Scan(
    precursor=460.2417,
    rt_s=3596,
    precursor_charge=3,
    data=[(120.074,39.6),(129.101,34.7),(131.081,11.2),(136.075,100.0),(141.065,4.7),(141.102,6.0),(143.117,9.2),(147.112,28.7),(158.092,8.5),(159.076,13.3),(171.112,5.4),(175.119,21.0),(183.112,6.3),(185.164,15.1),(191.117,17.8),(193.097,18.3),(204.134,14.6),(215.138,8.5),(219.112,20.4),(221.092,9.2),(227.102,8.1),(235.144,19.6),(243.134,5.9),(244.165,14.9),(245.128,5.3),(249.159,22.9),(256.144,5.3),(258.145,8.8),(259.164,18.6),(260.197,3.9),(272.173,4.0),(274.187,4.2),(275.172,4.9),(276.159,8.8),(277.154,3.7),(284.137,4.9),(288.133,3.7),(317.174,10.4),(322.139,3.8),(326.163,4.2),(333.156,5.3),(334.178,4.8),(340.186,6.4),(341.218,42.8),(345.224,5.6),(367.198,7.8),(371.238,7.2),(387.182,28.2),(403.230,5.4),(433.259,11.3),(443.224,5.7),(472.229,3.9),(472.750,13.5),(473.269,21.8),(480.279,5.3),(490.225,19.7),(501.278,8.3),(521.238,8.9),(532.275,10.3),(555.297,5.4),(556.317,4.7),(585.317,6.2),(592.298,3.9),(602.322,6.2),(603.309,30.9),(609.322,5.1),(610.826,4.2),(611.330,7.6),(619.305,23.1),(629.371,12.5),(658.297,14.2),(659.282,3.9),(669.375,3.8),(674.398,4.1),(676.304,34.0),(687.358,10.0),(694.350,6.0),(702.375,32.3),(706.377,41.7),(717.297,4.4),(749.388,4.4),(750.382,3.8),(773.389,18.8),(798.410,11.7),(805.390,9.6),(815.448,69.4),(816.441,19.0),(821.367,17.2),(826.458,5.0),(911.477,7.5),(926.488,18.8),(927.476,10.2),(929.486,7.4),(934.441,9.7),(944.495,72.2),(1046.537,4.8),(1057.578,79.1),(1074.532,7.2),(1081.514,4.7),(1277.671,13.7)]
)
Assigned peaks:
| m/z | ion |
|---|---|
| 129.101 | y1-18 |
| 131.081 | a2 |
| 136.075 | immonium Y |
| 141.065 | b2-18 |
| 147.112 | y1 |
| 159.076 | b2 |
| 204.134 | y2 |
| 258.145 | y3-17 |
| 275.172 | y3 |
| 322.139 | b3 |
| 334.178 | internal-GYL |
| 472.229 | internal-EWR |
| 472.750 | y8^2 |
| 473.269 | y5 |
| 585.317 | internal-LEWR |
| 610.826 | y10^2 |
| 629.371 | y6 |
| 815.448 | y7 |
| 926.488 | y8-18 |
| 927.476 | y8-17 |
| 944.495 | y8 |
| 1057.578 | y9 |
| 1277.671 | y11 |
What it could be:
- TGYLEWRPTAGK - near certain, 99%
Mods: none; Cleavages seen: 10 of 11; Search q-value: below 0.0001; Protein: Uncharacterized protein (g.33069, A0A1B6F3V0); Precursor neutral mass: 1377.703 Da; Order taken from the database: P8-T9

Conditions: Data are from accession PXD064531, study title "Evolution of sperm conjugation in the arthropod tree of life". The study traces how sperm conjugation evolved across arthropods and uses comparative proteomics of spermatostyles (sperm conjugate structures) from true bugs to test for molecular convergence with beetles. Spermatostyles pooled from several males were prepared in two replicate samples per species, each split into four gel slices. The sample: organism: Cuerna striata; material: spermatostyles (pooled from several males); extract: SDS-PAGE gel slice, in-gel tryptic digest; fraction: gel slice 3. Digest: trypsin. Acquired on Orbitrap Fusion Lumos.